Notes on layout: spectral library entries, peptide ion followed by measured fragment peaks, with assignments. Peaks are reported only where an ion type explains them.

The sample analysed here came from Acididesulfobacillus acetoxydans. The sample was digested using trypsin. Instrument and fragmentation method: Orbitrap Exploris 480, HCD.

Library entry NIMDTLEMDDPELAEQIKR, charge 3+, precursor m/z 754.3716
(104.054 8) imm M
(175.121 14) y1
(200.140 100) a2
(228.136 36) b2
(348.123 9) int MDT
(459.214 8) int DTLE
(542.311 27) y9^2+
(673.400 7) y5
(722.864 8) y12^2+
(744.438 18) y6
(778.382 9) y13-H2O^2+
(787.381 12) y13^2+
(843.938 9) y14^2+
(857.516 11) y7
(894.452 9) y15^2+
(894.956 12) y15^2+ 13C
(951.969 10) y16^2+
(952.470 16) y16^2+ 13C
(1083.616 48) y9
(1198.649 15) y10
(1313.675 20) y11
(1444.717 16) y12
(1573.770 8) y13
Posterior probability: 99%

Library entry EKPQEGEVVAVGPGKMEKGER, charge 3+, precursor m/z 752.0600
(129.115 4) imm R
(175.120 8) y1
(226.120 11) int PQ
(240.136 48) b2-H2O
(258.148 4) b2
(355.163 6) int PQE
(489.281 8) y4
(498.755 3) b9^2+
(516.270 14) y9^2+
(541.227 5) int PQEGE
(544.782 25) y10^2+
(594.316 10) y11^2+
(618.324 5) y5
(629.836 9) y12^2+
(666.347 100) y19^3+
(709.045 9) y20^3+
(728.892 4) y14^2+
(746.057 25) precursor-H2O^3+
(746.387 51) precursor-NH3^3+
(749.374 11) y6
(810.408 6) b16-NH3^2+
(821.929 16) y16^2+
(877.460 4) y7
(886.464 24) y17^2+
(941.973 6) y18-NH3^2+
(950.493 10) y18^2+
(978.502 5) b9-H2O
(990.021 4) y19-H2O^2+
(999.017 84) y19^2+
(1031.547 14) y9
(1067.544 7) b10
(1088.563 28) y10
(1187.635 8) y11
(1258.674 8) y12
Posterior probability: 99%